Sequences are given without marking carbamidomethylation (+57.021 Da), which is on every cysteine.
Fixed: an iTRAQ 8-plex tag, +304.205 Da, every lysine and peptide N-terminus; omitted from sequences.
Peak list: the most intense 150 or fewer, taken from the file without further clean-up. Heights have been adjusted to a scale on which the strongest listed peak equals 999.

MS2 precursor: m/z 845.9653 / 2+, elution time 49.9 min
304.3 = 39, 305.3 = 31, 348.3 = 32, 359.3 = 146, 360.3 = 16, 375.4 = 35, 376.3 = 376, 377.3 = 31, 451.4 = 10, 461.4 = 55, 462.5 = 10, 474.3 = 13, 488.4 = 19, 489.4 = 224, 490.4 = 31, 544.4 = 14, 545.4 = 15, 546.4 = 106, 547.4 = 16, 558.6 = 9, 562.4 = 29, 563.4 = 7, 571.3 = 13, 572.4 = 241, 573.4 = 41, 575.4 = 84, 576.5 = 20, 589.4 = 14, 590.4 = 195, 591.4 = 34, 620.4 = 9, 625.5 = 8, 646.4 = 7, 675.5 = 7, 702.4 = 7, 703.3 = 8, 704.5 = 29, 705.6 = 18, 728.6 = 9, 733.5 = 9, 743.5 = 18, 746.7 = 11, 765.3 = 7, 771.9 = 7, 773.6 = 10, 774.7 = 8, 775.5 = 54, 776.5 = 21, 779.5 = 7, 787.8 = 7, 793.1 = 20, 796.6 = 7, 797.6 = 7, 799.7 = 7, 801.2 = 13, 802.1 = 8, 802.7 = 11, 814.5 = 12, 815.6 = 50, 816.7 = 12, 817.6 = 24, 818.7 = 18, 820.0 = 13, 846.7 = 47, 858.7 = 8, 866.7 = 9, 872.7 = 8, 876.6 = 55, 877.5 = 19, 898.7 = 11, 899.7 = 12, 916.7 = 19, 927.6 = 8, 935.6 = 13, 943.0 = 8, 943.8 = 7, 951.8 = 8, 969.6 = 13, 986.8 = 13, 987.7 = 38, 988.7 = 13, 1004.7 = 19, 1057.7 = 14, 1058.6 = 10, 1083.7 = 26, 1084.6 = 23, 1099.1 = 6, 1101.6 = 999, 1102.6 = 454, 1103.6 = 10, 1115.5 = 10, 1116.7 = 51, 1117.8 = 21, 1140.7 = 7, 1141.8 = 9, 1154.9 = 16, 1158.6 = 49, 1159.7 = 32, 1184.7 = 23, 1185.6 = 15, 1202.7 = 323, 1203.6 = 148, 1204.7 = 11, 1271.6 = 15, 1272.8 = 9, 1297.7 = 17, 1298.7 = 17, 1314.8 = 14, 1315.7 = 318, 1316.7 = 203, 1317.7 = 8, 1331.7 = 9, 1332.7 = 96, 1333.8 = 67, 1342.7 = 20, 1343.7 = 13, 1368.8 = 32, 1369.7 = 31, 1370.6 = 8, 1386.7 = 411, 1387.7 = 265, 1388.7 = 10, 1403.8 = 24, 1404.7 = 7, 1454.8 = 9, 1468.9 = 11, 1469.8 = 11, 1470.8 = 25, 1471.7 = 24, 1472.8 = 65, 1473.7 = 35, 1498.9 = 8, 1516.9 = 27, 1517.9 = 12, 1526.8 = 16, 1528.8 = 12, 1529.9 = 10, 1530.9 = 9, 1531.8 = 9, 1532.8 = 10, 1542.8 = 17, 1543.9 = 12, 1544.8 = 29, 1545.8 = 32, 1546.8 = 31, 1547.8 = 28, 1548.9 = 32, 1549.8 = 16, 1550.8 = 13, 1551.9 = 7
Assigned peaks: [(348.3, "a1"), (359.3, "y3"), (360.3, "y3+i"), (376.3, "b1"), (377.3, "b1+i"), (461.4, "a2"), (489.4, "b2"), (490.4, "b2+i"), (562.4, "a3"), (572.4, "b3-18"), (575.4, "y5"), (576.5, "y5+i"), (590.4, "b3"), (591.4, "b3+i"), (704.5, "y6"), (775.5, "y7"), (776.5, "y7+i"), (815.6, "b5"), (816.7, "b5+i"), (876.6, "y8"), (877.5, "y8+i"), (987.7, "b7"), (988.7, "b7+i"), (1083.7, "y10-18"), (1101.6, "y10"), (1102.6, "y10+i"), (1116.7, "b8"), (1117.8, "b8+i"), (1184.7, "y11-18"), (1202.7, "y11"), (1203.6, "y11+i"), (1315.7, "y12"), (1316.7, "y12+i"), (1332.7, "b10"), (1333.8, "b10+i"), (1386.7, "b11-17"), (1387.7, "b11-17+i"), (1403.8, "b11"), (1404.7, "b11+i"), (1516.9, "b12"), (1517.9, "b12+i")]
Candidates, best first: {"ALTPQTAETDAIR": "high, 99%"}
Modified residues: only the fixed ones
Elemental formula: C65[13C]7H123N20[15N]O25
Bonds covered: 10 of 12
Neutral mass: 1689.916 Da
Stretches of unproven order: P4-Q5, T9-D10

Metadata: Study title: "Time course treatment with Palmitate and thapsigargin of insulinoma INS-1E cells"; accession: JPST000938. Organism(s): Rattus rattus. Sample conditions: material: INS-1E insulinoma cells; strain: INS-1E. The proteins were cleaved with trypsin. Tandem mass spectra were obtained on LTQ Orbitrap Velos by means of CID fragmentation. Fragment tolerance: 0.5 m/z.